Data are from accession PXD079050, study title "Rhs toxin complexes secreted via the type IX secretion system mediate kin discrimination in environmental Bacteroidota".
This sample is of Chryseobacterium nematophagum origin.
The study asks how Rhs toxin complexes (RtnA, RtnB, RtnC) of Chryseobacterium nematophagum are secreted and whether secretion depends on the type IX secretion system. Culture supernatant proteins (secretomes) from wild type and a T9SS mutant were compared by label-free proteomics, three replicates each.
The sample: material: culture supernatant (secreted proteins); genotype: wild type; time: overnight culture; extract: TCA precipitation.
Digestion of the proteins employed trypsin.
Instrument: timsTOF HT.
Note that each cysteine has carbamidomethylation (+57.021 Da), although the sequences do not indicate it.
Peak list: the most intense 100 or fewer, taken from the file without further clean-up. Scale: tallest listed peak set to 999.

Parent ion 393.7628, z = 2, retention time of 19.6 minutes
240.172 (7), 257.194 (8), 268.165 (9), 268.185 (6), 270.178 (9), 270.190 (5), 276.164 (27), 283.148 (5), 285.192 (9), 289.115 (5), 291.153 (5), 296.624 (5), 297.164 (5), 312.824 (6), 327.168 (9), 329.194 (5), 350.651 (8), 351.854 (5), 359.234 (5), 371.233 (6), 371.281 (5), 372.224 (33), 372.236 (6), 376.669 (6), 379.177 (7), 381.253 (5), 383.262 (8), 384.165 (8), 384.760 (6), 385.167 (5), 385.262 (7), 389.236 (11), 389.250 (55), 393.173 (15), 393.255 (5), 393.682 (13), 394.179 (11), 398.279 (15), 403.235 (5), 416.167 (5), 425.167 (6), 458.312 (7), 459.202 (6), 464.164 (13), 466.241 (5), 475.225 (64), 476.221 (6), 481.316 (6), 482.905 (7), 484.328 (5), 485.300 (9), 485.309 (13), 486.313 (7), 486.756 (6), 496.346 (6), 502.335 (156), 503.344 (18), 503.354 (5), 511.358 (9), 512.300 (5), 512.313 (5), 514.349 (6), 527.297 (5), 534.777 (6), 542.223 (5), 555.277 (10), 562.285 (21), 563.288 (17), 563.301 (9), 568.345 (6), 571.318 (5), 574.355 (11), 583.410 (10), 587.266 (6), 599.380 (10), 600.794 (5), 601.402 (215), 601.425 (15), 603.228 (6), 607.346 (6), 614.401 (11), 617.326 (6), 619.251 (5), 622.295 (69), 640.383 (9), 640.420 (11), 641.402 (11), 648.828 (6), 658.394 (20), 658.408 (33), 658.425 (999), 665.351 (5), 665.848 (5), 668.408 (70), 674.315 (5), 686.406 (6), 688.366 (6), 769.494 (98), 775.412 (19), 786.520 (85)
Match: KGVILTR
Chance of being right: 0.99
Not ruled out: none
Chemical formula: C35H67N11O9; Calculated mass: 785.5123 Da; Precursor error: -1.6 ppm; Matched intensity: 65%; Bonds covered: 5 of 6
Interpreted peaks: 276.164 = y2, 389.250 = y3, 502.335 = y4, 601.402 = y5, 658.425 = y6, 285.192 = b3, 398.279 = b4, 511.358 = b5, 372.224 = y3-NH3, 484.328 = y4-H2O, 485.309 = y4-NH3, 640.420 = y6-H2O, 641.402 = y6-NH3, 268.165 = b3-NH3, 381.253 = b4-NH3, 257.194 = a3, 384.760 = precursor-H2O++, 786.520 = precursor, 270.178 = int GVI, 383.262 = int GVIL, 486.313 = y4-NH3 isotope